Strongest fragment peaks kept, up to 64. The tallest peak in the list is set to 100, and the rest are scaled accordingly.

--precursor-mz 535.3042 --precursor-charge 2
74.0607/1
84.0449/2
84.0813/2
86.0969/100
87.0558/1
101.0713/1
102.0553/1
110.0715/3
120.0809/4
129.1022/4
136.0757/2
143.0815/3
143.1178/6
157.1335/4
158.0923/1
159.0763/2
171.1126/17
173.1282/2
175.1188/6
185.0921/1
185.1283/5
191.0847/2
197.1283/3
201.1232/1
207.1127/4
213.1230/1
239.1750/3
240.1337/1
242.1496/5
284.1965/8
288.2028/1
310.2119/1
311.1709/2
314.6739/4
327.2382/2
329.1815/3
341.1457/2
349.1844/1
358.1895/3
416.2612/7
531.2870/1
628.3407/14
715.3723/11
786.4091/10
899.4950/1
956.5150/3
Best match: IGLASPDQIR
Match confidence: 0.99
Modified residues: none | Calculated monoisotopic mass: 1068.5928 Da | Explained intensity: 84% | Bonds covered: 9 of 9 | Protein: DNA-directed RNA polymerase subunit beta' (rpoC, B6ENR2) | Position in protein: 22-31 | Precursor neutral mass: 1068.594 Da
Fragment annotation: {"Q-NH3 immonium": 84.0449, "L/I immonium": 86.0969, "Q immonium": 101.0713, "a2": 143.1178, "internal-LA-CO": 157.1335, "y1-NH3": 158.0923, "internal-AS": 159.0763, "b2": 171.1126, "y1": 175.1188, "internal-SP": 185.0921, "internal-LA": 185.1283, "internal-QI": 242.1496, "b3": 284.1965, "y2": 288.2028, "y5++": 314.6739, "internal-GLAS": 329.1815, "internal-PDQ": 341.1457, "y6-H2O++": 349.1844, "y6++": 358.1895, "y3": 416.2612, "y4": 531.2870, "y5": 628.3407, "y6": 715.3723, "y7": 786.4091, "y8": 899.4950, "y9": 956.5150}

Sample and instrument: This one is from Aliivibrio salmonicida LFI1238. Sample conditions: strain: LFI1238; medium: minimal medium with 1% beta-chitin as sole carbon source; time: mid-exponential phase. The digesting enzyme was trypsin. Instrument = Q Exactive; fragmentation = HCD.